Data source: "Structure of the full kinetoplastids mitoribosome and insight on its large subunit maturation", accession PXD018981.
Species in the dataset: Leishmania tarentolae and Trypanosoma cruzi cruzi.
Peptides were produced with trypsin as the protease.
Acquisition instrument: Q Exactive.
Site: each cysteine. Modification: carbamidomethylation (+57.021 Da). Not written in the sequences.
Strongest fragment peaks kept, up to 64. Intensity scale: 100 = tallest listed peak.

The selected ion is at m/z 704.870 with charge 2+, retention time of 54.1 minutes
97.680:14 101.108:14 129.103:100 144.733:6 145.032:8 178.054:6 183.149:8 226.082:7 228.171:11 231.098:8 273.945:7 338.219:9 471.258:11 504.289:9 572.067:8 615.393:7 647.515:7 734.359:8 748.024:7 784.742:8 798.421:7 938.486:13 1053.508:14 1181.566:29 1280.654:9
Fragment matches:
504.289 → y4+
938.486 → y7+
1053.508 → y8+
1181.566 → y9+
1280.654 → y10+
228.171 → b2+
471.258 → b4+
129.103 → y1-H2O+
338.219 → b3-H2O+
101.108 → a1+
Peptide matches:
#1 KVQDTFWSNRK: 99%
Modifications: none
Calculated monoisotopic mass: 1407.7259 Da
Explained intensity: 66%
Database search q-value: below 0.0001
Protein match: Uncharacterized protein (LtaPh_2824300, A0A640KLN4)
Position in protein: 200-210